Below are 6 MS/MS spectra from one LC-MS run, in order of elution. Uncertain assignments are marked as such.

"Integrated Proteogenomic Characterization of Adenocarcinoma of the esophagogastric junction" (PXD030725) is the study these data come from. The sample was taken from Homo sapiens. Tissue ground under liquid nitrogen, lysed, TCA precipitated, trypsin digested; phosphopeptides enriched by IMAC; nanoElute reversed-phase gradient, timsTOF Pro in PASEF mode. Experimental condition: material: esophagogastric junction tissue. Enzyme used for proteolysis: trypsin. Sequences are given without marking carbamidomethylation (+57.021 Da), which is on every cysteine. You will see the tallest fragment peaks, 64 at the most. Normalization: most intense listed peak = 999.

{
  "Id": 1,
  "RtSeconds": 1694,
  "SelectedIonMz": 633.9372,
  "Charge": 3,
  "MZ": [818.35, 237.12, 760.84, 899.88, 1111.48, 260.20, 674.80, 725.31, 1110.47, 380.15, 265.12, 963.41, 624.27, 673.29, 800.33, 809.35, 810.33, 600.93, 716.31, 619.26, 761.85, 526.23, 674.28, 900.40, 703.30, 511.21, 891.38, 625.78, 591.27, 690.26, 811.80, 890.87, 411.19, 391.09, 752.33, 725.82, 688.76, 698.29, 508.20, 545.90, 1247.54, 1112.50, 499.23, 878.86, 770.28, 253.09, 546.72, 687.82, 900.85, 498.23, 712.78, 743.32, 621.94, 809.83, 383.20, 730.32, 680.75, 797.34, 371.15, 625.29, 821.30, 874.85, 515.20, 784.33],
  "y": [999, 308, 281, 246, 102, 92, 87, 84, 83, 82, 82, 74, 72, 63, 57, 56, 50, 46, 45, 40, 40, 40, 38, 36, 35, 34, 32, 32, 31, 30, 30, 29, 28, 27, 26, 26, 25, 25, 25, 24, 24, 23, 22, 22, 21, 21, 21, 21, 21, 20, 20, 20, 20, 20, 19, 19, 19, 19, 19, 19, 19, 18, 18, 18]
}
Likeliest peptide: TYDATTHFET[-18.0106]TCDDIK
Estimated confidence: 25%
Also possible: TYDATTHFETT[-18.0106]CDDIK, 25%; TYDATTHFETTCD[-18.0106]DIK, 10%; TYDATTHFETTCDD[-18.0106]IK, 10%
Labelled peaks (best match):
237.12  a2+
260.20  y2+
265.12  b2+
380.15  b3+
391.09  internal CDD
545.90  y14+++
624.27  y10++
625.78  b11++
674.80  y11++
716.31  y12-H2O++
725.31  y12++
752.33  y13-NH3++
760.84  y13++
809.35  y14-H2O++
809.83  y14-NH3++
811.80  b14-H2O++
818.35  y14++
890.87  y15-H2O++
891.38  y15-NH3++
899.88  y15++
963.41  y8+
1110.47  y9+
1111.48  y9+ 13C
1247.54  y10+

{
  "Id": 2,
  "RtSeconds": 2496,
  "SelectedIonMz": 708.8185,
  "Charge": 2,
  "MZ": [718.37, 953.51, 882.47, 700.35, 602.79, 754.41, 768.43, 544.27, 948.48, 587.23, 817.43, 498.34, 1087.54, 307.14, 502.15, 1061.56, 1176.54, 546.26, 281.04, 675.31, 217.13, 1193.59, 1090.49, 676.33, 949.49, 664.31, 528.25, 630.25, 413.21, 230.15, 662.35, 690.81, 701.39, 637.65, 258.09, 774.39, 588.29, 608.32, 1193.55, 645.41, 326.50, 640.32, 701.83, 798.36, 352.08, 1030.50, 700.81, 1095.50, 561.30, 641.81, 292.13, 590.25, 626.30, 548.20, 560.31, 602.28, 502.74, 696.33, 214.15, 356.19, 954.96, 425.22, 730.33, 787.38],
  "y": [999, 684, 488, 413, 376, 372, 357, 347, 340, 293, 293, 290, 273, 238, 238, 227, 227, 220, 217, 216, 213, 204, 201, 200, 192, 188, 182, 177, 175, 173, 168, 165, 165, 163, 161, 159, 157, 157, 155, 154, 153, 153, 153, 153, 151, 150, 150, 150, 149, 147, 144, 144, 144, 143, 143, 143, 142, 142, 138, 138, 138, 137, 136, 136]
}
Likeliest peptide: PCEDKFSFVCK
Estimated confidence: 75%
Labelled peaks:
258.09  b2+
307.14  y2+
502.15  b4+
630.25  b5+
640.32  y5+
787.38  y6+
1030.50  y8+

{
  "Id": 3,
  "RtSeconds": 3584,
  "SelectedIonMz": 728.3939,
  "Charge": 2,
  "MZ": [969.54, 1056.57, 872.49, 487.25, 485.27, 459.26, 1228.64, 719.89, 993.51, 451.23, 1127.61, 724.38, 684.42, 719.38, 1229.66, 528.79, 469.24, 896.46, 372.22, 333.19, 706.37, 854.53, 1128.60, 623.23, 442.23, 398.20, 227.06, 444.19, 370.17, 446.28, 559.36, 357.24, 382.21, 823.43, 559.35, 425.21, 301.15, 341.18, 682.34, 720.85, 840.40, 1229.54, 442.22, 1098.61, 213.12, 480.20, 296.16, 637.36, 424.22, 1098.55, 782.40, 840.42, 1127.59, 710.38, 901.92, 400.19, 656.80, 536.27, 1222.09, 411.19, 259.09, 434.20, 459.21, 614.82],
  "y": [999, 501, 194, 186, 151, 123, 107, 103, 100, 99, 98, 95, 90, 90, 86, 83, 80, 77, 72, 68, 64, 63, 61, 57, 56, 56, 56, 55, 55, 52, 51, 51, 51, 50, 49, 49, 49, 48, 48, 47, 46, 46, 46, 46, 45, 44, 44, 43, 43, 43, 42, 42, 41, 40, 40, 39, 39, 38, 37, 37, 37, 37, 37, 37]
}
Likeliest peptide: AGVTASPPTDLIWK
Estimated confidence: 99%
Labelled peaks:
296.16  internal PPT
333.19  y2+
382.21  b5-H2O+
411.19  internal PPTD
446.28  y3+
459.26  a6+
469.24  b6-H2O+
485.27  y8++
487.25  b6+
528.79  y9++
559.36  y4+
614.82  y11++
637.36  internal PPTDLI
719.38  precursor-H2O++
719.89  precursor-NH3++
782.40  b9+
872.49  y7+
969.54  y8+
1056.57  y9+
1127.61  y10+
1228.64  y11+

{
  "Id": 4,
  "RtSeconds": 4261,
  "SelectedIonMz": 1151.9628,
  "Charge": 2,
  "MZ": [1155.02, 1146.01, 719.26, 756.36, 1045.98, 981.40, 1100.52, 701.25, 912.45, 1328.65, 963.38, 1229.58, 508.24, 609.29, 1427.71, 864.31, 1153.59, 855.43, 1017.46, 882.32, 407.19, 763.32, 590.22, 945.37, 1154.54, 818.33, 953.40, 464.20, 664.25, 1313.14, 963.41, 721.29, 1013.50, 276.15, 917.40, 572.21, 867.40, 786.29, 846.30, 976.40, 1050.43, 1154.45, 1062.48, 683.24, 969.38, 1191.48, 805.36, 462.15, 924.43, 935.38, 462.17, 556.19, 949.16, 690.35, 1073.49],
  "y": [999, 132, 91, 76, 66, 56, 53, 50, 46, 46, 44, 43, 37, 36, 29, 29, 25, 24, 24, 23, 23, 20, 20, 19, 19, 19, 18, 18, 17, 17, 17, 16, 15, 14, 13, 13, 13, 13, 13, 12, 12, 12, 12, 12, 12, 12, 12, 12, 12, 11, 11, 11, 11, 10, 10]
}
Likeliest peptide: YTCMFTYASQGGTNEQWQM
Estimated confidence: 60%
Labelled peaks:
464.20  y3+
556.19  b4+
721.29  y5+
786.29  b6-H2O+
818.33  y6-NH3+
976.40  y8-NH3+
1050.43  y9+

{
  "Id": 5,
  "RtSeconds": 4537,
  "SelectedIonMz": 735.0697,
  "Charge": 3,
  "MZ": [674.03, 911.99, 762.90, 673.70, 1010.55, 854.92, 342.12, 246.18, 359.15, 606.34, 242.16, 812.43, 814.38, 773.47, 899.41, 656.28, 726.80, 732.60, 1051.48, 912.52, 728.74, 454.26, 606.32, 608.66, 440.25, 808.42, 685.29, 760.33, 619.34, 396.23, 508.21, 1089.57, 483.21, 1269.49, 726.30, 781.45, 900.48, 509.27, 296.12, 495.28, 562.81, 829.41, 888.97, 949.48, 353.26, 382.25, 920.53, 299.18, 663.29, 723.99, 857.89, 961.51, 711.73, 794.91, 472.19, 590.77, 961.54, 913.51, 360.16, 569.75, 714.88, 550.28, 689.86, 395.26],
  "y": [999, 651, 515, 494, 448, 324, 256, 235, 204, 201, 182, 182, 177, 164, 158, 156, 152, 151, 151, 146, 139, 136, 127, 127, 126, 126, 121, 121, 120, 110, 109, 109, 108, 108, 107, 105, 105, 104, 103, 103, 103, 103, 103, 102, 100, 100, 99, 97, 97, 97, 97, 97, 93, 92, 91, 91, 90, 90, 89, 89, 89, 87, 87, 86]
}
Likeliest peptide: ALPVAQVPTDPGHFSVLLDVK
Estimated confidence: 90%
Labelled peaks:
246.18  y2+
606.34  y11++
673.70  y19+++
674.03  y19+++ 13C
762.90  y14++
773.47  y7+
812.43  y15++
911.99  y17++
913.51  b18-NH3++
920.53  y8+
961.54  y18++

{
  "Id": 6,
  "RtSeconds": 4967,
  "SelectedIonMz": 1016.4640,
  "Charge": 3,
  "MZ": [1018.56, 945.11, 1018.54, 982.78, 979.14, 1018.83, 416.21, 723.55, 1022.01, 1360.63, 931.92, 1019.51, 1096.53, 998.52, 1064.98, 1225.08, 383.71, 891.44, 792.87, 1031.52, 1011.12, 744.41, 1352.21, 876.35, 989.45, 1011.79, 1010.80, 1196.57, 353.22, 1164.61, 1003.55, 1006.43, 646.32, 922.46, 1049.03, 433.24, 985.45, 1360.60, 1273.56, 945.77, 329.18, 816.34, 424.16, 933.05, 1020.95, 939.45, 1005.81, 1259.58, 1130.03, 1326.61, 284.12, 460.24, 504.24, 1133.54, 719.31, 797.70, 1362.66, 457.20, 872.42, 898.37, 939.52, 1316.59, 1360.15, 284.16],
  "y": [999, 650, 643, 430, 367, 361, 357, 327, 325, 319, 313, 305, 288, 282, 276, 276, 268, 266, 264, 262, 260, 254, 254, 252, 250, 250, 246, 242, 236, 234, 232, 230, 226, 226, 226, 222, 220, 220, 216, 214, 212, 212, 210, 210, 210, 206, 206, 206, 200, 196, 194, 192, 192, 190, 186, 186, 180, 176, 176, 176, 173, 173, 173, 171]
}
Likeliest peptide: none found